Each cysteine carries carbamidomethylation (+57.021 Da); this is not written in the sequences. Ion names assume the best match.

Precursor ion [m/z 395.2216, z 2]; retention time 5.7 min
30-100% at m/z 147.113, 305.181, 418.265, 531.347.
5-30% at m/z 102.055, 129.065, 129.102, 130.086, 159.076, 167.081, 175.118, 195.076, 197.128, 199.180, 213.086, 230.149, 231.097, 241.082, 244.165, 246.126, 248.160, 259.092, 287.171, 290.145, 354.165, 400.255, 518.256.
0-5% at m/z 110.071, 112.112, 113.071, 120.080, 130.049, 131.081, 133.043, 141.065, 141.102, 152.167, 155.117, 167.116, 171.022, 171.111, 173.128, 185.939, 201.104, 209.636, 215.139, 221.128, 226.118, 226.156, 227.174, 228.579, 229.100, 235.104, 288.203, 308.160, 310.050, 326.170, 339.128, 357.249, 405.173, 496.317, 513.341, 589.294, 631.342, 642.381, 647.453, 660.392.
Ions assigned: 147.113 [y1 +K], 248.160 [y2 +T], 305.181 [y3 +G], 418.265 [y4 +L], 209.636 [y4(2+)], 531.347 [y5 +L], 660.392 [y6 +E], 259.092 [b2 +EE], 129.102 [y1-H2O], 130.086 [y1-NH3], 230.149 [y2-H2O], 287.171 [y3-H2O], 400.255 [y4-H2O], 513.341 [y5-H2O], 642.381 [y6-H2O], 241.082 [b2-H2O], 354.165 [b3-H2O], 102.055 [a1], 231.097 [a2], 131.081 [int(GT-CO)], 141.065 [int(GT-H2O)], 159.076 [int(GT)], 171.111 [int(LG)], 199.180 [int(LL-CO)], 227.174 [int(LL)]
Shortlist:
1. EELLGTK - more likely than not, 80%
2. EEILGTK - less likely, 20%
Mass alone cannot separate the I and L versions.
Observed mass: 788.429 Da

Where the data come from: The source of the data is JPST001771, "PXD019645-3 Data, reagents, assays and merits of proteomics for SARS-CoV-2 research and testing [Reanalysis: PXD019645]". Experimental condition: material: cells. Proteolytic enzyme: trypsin. Acquisition was done on Orbitrap Fusion Lumos.